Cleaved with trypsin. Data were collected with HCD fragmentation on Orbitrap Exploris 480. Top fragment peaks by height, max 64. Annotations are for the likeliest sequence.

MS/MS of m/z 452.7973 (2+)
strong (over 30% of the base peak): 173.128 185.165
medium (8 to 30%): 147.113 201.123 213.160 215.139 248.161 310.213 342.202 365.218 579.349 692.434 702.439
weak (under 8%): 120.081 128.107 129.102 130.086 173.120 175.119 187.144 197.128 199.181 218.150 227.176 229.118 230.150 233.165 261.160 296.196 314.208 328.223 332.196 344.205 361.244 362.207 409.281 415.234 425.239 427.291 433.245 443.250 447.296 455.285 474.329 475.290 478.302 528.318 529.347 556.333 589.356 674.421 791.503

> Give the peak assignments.
a2 at 185.165, y6 at 692.434, y3 at 365.218, y2-NH3 at 201.123, b2 at 213.160, y5 at 579.349, internal-LTI-H2O at 310.213, y1 at 147.113, y2 at 218.150, y1-H2O at 129.102, y4 at 478.302, y7 at 791.503, imm(F) at 120.081, internal-TIF at 362.207, y1-NH3 at 130.086, internal-VLT at 314.208, internal-LTI at 328.223, internal-TIFA at 433.245, y6-H2O at 674.421, b4 at 427.291, internal-LTIF at 475.290, internal-VLT-H2O at 296.196, internal-IFA at 332.196, b4-H2O at 409.281

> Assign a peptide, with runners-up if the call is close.
1. LVLTIFAK, 99%

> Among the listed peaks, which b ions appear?
b2 and b4.

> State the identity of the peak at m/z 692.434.
The peak at m/z 692.434 belongs to y6, i.e. the last 6 residues (LTIFAK), charge 1+.